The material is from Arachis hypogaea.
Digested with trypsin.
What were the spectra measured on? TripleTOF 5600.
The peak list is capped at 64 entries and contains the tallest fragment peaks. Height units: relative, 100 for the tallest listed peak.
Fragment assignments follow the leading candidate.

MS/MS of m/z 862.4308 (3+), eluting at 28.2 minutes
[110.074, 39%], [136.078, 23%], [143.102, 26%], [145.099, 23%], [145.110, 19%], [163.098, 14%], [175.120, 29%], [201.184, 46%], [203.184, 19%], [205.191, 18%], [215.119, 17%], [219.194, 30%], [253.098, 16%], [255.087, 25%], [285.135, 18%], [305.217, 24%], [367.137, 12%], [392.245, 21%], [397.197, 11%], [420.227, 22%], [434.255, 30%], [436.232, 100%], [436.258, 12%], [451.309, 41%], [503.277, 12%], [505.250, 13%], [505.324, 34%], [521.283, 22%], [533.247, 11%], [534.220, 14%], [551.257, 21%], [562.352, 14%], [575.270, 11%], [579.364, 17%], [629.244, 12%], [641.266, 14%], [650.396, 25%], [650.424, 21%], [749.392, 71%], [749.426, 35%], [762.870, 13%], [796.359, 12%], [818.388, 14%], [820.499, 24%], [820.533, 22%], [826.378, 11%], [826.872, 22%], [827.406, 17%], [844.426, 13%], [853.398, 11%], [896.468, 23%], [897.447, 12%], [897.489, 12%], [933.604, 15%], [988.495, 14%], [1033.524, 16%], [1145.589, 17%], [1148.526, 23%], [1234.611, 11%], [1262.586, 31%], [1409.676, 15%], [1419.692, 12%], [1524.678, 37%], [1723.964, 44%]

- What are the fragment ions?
  y1 +K[+304.2054] 451.309
y2 +Q 579.364
y3 +A 650.424
y5 +GL 820.533
y6 +I 933.604
b1 +[+304.2054]-E 434.255
b2 +S 521.283
b4 +ID 749.392
b5 +F 896.468
b6 +H 1033.524
b7 +D 1148.526
b8 +N 1262.586
b9 +F 1409.676
b10 +D 1524.678
b10^2 762.870
b11^2 +Q 826.872
y2-NH3 562.352
b2-H2O 503.277
b11-NH3^2 818.388
a8 1234.611
int. HDN 367.137

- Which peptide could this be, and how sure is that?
  [+304.2054]-ESIDFHDNFDQIGLAQK[+304.2054] (0.99)

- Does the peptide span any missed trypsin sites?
  No missed sites.

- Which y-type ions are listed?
  y1, y2, y3, y5 and y6.